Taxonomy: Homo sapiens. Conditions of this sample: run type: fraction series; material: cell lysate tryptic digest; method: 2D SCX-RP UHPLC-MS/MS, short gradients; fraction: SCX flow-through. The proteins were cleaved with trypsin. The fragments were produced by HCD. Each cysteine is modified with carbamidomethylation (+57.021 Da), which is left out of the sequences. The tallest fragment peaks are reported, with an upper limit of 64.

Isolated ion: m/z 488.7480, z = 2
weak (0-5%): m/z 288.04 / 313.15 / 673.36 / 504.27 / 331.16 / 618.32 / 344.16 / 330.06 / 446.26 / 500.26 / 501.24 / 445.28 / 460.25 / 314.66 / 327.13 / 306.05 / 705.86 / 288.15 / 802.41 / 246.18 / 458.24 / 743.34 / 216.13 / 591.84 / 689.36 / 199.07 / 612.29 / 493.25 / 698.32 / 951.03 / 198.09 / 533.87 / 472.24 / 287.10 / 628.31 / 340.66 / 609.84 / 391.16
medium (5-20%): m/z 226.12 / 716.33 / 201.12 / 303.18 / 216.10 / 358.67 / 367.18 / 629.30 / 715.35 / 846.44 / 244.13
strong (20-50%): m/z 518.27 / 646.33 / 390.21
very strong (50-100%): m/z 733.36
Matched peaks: 198.09 int(SQ-H2O) | 201.12 int(IS) | 216.10 int(SQ) | 216.13 a2 | 226.12 b2-H2O | 244.13 b2 | 303.18 y3 | 313.15 b3-H2O | 314.66 y6-H2O^2 | 331.16 b3 | 344.16 int(SQQ) | 358.67 y7-NH3^2 | 367.18 y7^2 | 390.21 y4 | 500.26 y5-H2O | 501.24 y5-NH3 | 518.27 y5 | 628.31 y6-H2O | 629.30 y6-NH3 | 646.33 y6 | 715.35 y7-H2O | 716.33 y7-NH3 | 733.36 y7 | 846.44 y8
ID: [Carbamyl]-SISQQSGAR
How sure: 99%
Other candidates: none
Modifications: carbamylation on the N-terminus; Chemical formula: C37H65N15O16; Error: +8.3 ppm; Matched intensity: 85%; Backbone bonds with an ion: 6 of 8; Protein match: Far upstream element-binding protein 1 (FUBP1, Q96AE4); Residues whose order the peaks leave open: G7-R9